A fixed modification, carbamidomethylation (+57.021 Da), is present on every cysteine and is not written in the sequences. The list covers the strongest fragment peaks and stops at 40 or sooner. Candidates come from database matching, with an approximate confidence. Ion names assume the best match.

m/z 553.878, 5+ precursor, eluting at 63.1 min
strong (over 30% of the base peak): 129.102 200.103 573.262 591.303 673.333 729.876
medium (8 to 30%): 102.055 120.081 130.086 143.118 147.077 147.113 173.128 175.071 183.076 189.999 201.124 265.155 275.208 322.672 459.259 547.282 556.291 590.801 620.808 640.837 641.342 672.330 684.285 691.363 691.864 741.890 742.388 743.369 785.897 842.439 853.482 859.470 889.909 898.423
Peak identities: [(147.113, "y1"), (275.208, "y2"), (853.482, "y7"), (556.291, "y9++"), (620.808, "y10++"), (898.423, "y15++"), (573.262, "b5"), (672.330, "b6"), (743.369, "b7"), (842.439, "b8"), (129.102, "y1-H2O"), (130.086, "y1-NH3"), (547.282, "y9-H2O++"), (889.909, "y15-NH3++"), (459.259, "internal-SKDK"), (102.055, "immonium E"), (120.081, "immonium F")]
Peptide call: ADRETVAVKPTENNEEEFTSKDKK - fairly confident, 90%
Formula: C116H189N33O45
Calculated monoisotopic mass: 2764.3515 Da
Share of listed intensity explained: 49%
Cleavages seen: 10 of 23
Source protein: Eukaryotic translation initiation factor 5B (EIF5B, O60841)
Organism: Homo sapiens
Precursor neutral mass: 2764.354 Da

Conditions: Sample from Homo sapiens. Conditions of this sample: strain: HCC1937; material: cells; extract: HLA class I bound peptides (immunoprecipitation); method: Q Exactive. Precursor fragmentation: HCD.